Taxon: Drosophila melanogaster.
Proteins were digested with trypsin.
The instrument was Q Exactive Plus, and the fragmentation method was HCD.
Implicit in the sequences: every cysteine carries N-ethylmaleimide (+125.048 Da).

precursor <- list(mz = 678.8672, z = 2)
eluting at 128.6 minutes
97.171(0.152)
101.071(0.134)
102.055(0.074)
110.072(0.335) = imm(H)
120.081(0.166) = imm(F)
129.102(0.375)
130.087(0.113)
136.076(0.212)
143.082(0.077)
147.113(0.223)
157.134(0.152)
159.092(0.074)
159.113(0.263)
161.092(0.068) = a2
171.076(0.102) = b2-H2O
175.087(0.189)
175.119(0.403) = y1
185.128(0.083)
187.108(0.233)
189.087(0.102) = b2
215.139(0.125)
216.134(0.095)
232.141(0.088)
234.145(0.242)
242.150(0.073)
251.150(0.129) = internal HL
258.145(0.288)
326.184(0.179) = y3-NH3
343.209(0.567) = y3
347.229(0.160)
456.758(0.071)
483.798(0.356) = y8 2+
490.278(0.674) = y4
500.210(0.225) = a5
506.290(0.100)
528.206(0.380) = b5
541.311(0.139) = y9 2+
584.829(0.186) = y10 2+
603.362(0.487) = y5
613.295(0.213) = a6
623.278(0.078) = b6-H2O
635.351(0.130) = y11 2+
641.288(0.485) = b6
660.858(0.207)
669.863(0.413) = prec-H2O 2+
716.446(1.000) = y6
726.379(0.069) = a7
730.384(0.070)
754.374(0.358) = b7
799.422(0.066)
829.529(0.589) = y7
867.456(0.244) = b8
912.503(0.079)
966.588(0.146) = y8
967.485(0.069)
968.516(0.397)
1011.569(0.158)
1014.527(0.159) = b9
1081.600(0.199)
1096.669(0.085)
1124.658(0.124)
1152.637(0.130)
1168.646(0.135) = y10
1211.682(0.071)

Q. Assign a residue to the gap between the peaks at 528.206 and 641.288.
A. Here the gap is 113.082, a match for leucine or isoleucine (L/I) with its residue mass of 113.084.

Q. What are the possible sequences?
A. STSDHLLLFPAR
Est. probability: 0.99

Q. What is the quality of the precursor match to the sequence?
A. A theoretical m/z of 678.8672 puts the error at +0.1 ppm.